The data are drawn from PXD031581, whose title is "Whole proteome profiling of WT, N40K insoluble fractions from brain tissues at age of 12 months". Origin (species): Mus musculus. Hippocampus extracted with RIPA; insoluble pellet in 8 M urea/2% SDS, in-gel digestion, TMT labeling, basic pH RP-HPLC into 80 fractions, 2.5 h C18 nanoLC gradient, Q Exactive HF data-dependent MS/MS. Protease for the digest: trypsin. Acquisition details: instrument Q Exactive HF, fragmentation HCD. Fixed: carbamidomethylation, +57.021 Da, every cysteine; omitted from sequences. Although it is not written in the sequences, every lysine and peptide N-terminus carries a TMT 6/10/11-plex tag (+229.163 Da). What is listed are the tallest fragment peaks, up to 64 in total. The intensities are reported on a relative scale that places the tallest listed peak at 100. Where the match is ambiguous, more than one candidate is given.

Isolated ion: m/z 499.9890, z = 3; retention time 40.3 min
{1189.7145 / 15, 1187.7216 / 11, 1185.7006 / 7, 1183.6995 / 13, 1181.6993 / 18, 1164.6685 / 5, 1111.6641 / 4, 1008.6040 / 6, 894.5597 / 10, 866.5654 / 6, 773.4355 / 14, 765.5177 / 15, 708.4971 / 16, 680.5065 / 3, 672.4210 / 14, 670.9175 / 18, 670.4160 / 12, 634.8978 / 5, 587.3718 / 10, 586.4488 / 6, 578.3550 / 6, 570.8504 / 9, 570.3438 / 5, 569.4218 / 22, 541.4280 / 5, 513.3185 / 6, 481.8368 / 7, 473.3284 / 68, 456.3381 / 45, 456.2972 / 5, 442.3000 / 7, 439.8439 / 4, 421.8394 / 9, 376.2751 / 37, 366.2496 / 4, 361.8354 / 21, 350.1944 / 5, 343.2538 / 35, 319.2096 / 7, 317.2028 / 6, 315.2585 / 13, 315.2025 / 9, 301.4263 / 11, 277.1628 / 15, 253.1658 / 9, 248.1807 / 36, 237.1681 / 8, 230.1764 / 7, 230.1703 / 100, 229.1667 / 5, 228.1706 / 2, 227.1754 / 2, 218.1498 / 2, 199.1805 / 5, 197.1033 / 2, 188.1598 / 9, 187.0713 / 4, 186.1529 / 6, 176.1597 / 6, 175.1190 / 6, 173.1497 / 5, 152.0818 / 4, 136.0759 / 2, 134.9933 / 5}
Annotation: 230.1703 (whole tag); 473.3284 (y2); 456.3381 (b2); 376.2751 (y1); 343.2538 (b1); 569.4218 (b3); 708.4971 (b4-NH3); 765.5177 (b5-NH3); 773.4355 (y5); 315.2585 (a1); 587.3718 (y3); 894.5597 (b6-NH3); 237.1681 (y2++); 513.3185 (b7++); 1008.6040 (b7-NH3); 578.3550 (y8++); 456.2972 (b6++); 199.1805 (int LL-CO); 350.1944 (y4-NH3++); 541.4280 (a3); 570.3438 (y3-NH3); 187.0713 (int GE); 227.1754 (int LL)
Leading candidate: ILLRGENPK
Assignment confidence: secure
Could also be: none
Molecular formula: C62[13C]8H122N16[15N]2O17
Monoisotopic mass: 1496.9444 Da
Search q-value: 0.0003
From protein: Adipocyte-related X-chromosome expressed sequence 1 (Arxes1, C0HK79)
Residues: 109-117
Organism: Mus musculus
Stretches of unproven order: G5-E6